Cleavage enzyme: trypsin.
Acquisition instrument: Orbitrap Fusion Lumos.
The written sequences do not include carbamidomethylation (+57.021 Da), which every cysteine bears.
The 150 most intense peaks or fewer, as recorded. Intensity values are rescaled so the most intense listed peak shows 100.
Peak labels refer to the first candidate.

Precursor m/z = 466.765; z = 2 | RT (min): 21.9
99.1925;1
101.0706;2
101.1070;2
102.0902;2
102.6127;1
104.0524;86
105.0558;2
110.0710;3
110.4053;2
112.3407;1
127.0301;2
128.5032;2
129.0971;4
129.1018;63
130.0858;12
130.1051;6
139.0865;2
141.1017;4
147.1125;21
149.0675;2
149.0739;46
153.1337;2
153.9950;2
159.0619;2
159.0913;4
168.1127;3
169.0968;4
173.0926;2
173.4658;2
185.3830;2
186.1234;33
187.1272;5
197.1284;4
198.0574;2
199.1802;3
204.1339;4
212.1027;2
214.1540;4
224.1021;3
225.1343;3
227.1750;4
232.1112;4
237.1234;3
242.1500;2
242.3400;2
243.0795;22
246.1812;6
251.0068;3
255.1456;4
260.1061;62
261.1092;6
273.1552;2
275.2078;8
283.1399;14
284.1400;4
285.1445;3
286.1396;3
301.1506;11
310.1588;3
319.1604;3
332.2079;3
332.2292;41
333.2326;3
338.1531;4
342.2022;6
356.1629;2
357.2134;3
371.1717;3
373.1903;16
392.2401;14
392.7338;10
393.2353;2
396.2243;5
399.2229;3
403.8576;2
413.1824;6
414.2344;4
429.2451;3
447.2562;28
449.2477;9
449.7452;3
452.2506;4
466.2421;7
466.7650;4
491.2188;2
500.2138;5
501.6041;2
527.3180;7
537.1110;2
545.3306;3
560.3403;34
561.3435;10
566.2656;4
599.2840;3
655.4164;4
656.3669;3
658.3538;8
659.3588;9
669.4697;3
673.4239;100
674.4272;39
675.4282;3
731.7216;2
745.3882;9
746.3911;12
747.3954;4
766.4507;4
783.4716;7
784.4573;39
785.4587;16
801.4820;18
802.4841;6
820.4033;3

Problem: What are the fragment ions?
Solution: 147.11 is y1 +K; 275.21 is y2 +K; 332.23 is y3 +G; 447.26 is y4 +D; 560.34 is y5 +L; 673.42 is y6 +L; 801.48 is y7 +Q; 260.11 is b2 +MQ; 373.19 is b3 +L; 129.10 is y1-H2O; 130.09 is y1-NH3; 429.25 is y4-H2O; 655.42 is y6-H2O; 783.47 is y7-H2O; 784.46 is y7-NH3; 392.24 is y7-H2O(2+); 392.73 is y7-NH3(2+); 243.08 is b2-NH3; 356.16 is b3-NH3; 232.11 is a2; 466.77 is parent(2+); 186.12 is int GK; 199.18 is int LL-CO; 214.15 is int QL-CO; 227.18 is int LL; 242.15 is int QL; 286.14 is int LDG; 301.15 is int DGK; 342.20 is int LLD; 399.22 is int LLDG; 414.23 is int LDGK; 101.07 is imm Q; 101.11 is imm K; 104.05 is imm M; 105.06 is imm M iso1; 130.11 is y1-H2O iso1; 187.13 is int GK iso1; 261.11 is b2 iso1; 333.23 is y3 iso1; 393.24 is y7-NH3(2+) iso1; 561.34 is y5 iso1; 674.43 is y6 iso1; 675.43 is y6 iso2; 785.46 is y7-NH3 iso1; 802.48 is y7 iso1

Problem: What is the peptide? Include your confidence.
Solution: MQLLDGKK (prob. 0.99)

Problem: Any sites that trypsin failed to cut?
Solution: 1 (after K7).